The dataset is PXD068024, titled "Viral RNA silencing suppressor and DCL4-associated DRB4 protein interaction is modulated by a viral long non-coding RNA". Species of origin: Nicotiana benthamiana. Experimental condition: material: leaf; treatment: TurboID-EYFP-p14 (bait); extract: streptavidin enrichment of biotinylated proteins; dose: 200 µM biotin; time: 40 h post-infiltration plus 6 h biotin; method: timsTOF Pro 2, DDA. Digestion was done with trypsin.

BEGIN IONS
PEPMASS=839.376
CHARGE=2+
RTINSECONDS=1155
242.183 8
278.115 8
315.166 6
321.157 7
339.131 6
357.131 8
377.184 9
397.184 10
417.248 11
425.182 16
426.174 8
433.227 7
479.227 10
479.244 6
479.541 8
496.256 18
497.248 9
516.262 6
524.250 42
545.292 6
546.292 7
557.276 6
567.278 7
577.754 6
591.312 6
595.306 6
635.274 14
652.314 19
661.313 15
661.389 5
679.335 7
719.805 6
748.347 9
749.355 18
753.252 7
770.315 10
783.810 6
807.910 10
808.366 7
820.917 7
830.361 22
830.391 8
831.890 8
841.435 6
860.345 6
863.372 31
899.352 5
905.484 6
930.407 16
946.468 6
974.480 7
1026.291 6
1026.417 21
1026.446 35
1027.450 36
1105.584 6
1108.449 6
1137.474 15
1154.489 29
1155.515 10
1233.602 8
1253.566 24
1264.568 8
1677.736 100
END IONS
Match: GYGFVQYDSDEAAQK 0.99
Modifications: none
Elemental formula: C74H104N18O27
Backbone bonds with an ion: 9 of 14
Precursor neutral mass: 1676.737 Da
Residues the ladder does not order: G1-G3, A12-K15
Peak assignments: 1677.736 p | 524.250 b5 | 1027.450 y9 13C | 1026.446 y9 | 863.372 y8 | 1154.489 y10 | 1253.566 y11 | 830.361 p-H2O(2+) | 652.314 b6 | 496.256 a5 | 930.407 b8 | 425.182 b4 | 1137.474 y10-NH3 | 661.313 y6 | 635.274 b6-NH3 | 417.248 y4 | 748.347 y7 | 278.115 b3 | 546.292 y5 | 577.754 y10(2+)